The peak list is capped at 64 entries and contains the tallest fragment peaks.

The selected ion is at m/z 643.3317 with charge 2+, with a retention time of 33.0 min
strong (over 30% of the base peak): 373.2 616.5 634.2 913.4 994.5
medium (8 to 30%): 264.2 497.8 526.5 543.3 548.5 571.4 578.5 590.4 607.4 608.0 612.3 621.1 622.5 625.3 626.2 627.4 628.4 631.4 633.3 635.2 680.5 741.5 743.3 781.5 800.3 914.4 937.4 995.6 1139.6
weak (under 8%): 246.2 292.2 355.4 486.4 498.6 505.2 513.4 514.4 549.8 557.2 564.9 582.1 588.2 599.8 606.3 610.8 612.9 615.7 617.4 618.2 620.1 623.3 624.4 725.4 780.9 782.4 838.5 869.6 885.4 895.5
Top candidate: [Carbamidomethyl]-SFGGVTHGLPEK, probability 60%
Neutral mass: 1284.649 Da
Peaks accounted for: 264.2 a2; 292.2 b2; 373.2 y3; 486.4 y4; 497.8 y10(2+); 505.2 b5; 543.3 y5; 571.4 y11(2+); 588.2 b6-H2O; 606.3 b6; 634.2 p-H2O(2+); 680.5 y6; 725.4 b7-H2O; 743.3 b7; 781.5 y7; 800.3 b8; 885.4 a9; 895.5 b9-H2O; 913.4 b9; 914.4 b9 M+1; 937.4 y9; 994.5 y10; 995.6 y10 M+1; 1139.6 b11

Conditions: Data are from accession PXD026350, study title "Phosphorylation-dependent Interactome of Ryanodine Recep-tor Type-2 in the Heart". Biological source: Mus musculus. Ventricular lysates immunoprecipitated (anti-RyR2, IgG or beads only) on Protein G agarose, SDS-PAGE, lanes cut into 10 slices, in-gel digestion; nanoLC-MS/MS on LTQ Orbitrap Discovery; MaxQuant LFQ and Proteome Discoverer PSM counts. The protein sample was treated with trypsin for digestion. Precursors were fragmented using CID; instrument: LTQ Orbitrap Discovery. Fragments were measured at unit resolution, so match them within 0.5 m/z.